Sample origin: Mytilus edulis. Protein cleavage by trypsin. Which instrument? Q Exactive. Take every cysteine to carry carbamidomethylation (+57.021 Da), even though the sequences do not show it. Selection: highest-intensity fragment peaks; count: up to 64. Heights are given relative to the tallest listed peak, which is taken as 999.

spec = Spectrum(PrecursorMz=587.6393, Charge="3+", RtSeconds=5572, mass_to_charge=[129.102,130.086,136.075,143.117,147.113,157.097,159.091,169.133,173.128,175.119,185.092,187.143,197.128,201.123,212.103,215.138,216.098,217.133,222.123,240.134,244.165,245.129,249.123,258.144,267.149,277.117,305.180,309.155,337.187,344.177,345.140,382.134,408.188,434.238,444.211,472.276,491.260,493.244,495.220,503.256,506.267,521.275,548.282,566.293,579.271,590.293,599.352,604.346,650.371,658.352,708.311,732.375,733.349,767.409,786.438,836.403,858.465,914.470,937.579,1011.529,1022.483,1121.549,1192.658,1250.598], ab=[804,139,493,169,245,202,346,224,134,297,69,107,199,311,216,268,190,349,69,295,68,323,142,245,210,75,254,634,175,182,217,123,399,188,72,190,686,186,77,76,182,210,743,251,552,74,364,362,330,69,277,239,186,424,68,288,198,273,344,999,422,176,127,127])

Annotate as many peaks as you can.
  129.102 y1-H2O
  130.086 y1-NH3
  136.075 Y immonium
  147.113 y1
  159.091 W immonium
  240.134 b2-H2O
  258.144 b2
  305.180 y3
  309.155 internal PPN
  337.187 b3-H2O
  408.188 internal PFY
  434.238 b4-H2O
  491.260 y4
  493.244 internal PPNPS
  495.220 internal SPFY
  506.267 y8 2+
  521.275 internal PFYI
  548.282 b5-H2O
  566.293 b5
  590.293 internal PPNPSP
  604.346 y5
  733.349 b7-NH3
  767.409 y6
  914.470 y7
  1011.529 y8

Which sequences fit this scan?
EKPPNPSPFYIWGTK - near certain, 99%

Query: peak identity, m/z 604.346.
m/z 604.346 is assigned as y5, that is, the last 5 residues (IWGTK), charge 1+.